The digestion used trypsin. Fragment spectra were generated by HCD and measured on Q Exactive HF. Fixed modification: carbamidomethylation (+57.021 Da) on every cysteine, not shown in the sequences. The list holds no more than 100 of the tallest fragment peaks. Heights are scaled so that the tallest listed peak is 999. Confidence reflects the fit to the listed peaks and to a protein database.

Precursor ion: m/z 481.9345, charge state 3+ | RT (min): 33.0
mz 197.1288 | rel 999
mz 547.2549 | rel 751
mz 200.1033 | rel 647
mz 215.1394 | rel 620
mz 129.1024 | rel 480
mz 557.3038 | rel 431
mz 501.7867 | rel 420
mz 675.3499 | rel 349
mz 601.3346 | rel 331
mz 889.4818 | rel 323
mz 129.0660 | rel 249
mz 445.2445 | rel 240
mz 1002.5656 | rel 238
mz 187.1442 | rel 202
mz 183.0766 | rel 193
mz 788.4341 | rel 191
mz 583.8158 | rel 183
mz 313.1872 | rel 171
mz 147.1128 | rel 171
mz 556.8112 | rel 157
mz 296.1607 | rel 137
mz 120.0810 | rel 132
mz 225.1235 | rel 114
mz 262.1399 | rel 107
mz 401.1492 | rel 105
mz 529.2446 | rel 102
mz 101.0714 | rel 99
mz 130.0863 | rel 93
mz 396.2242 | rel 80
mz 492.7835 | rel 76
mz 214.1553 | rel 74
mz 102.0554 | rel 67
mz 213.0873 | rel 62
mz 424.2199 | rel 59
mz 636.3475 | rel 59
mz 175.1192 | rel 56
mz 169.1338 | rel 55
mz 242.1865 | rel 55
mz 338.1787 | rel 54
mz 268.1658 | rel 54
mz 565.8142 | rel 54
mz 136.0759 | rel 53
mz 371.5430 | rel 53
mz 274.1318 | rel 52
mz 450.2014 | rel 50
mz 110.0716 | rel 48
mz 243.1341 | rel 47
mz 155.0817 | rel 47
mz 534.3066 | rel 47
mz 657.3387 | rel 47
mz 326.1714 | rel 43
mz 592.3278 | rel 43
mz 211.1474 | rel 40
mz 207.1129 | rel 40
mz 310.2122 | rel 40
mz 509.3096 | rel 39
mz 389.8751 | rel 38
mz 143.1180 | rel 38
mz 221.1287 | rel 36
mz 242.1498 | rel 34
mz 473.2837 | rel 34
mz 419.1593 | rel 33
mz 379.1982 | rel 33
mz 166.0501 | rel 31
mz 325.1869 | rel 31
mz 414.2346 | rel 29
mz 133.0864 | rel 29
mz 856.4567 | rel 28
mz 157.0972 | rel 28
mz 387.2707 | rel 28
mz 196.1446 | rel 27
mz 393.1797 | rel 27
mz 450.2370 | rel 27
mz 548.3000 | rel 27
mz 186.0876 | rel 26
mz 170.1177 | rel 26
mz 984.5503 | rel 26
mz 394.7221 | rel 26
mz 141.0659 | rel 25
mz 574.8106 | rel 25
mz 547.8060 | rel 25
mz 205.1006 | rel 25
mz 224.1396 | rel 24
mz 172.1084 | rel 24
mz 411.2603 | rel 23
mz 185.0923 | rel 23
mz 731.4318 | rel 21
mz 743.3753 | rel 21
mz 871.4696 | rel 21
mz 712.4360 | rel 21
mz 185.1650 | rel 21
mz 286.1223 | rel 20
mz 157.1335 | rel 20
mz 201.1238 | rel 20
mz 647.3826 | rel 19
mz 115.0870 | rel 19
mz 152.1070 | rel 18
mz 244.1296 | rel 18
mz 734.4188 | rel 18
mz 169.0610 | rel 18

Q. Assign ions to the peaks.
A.
101.0714,Imm-Q
102.0554,a1
129.1024,y1-H2O
130.0863,y1-NH3
147.1128,y1
155.0817,internal PG
172.1084,internal AQ-CO
200.1033,internal AQ
214.1553,internal QL-CO
215.1394,a2
225.1235,b2-H2O
242.1498,internal QL
242.1865,internal IK
243.1341,b2
244.1296,y2-H2O
262.1399,y2
274.1318,y5(2+)
286.1223,internal PGM
296.1607,b3-H2O
313.1872,internal IAQ
338.1787,y6(2+)
393.1797,y3
394.7221,y7(2+)
401.1492,internal PGMD
414.2346,internal AQLT
424.2199,b4-H2O
445.2445,y8(2+)
450.2014,y4
492.7835,y9-H2O(2+)
501.7867,y9(2+)
529.2446,y5-H2O
547.2549,y5
556.8112,y10-H2O(2+)
557.3038,y10-NH3(2+)
565.8142,y10(2+)
592.3278,y11-H2O(2+)
601.3346,y11(2+)
657.3387,y6-H2O
675.3499,y6
788.4341,y7
871.4696,y8-H2O
889.4818,y8
984.5503,y9-H2O
1002.5656,y9

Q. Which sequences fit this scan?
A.
  EIAQLTIKPGMDK, probable